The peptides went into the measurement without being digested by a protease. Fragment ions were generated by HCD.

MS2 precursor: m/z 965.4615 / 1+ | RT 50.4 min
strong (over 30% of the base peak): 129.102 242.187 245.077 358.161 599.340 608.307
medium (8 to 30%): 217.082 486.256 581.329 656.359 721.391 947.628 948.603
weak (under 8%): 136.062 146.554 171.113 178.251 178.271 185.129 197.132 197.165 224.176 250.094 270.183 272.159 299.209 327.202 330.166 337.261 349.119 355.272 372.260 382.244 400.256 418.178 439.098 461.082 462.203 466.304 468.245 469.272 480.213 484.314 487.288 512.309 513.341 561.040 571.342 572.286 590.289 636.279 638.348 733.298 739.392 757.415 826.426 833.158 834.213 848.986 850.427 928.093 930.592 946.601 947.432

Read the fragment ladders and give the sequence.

Precursor m/z 965.4615 at 1+ works out to 964.454 Da neutral mass.

y-ion ladder, read starting at the C-terminus, from H2O plus a proton (19.018):
y? 480.213: +461.195 = a stretch of undetermined residues
y? 608.307: +128.094 = K
y? 721.391: +113.084 = L/I
y? 850.427: +129.036 = E
From the last y ion to the intact peptide (MH+): 115.03 = D

b ladder, read from the N-terminal end, beginning with a proton (1.007):
b2 245.077: +244.070 = tentatively D + E, or M(+15.99) + P, order unknown
b3 358.161: +113.084 = L/I
b4 486.256: +128.095 = K
b5 599.340: +113.084 = L/I
b6 656.359: +57.019 = G
b7 757.415: +101.056 = T
Last b -> MH+ - H2O (whole peptide): 190.04 = tentatively C + S, order unknown

The steps fix DELKLGT<190.04>, where a mass stands for residues that they leave open. L is written for L/I.

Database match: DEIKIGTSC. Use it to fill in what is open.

Gap 190.04 -> SC (190.041)
Its calculated mass is 964.454 Da, and the precursor gives 964.454.

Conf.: 99%
Peak assignments: 171.11 [internal-IG], 217.08 [a2], 242.19 [internal-IK], 245.08 [b2], 272.16 [internal-IGT], 299.21 [internal-KIG], 330.17 [a3], 349.12 [y4-H2O], 355.27 [internal-IKI], 358.16 [b3], 400.26 [internal-KIGT], 462.20 [y5-H2O], 468.25 [b4-H2O], 480.21 [y5], 484.31 [internal-EIKI], 486.26 [b4], 571.34 [a5], 581.33 [b5-H2O], 599.34 [b5], 608.31 [y6], 638.35 [b6-H2O], 656.36 [b6], 721.39 [y7], 739.39 [b7-H2O], 757.42 [b7], 826.43 [b8-H2O], 850.43 [y8]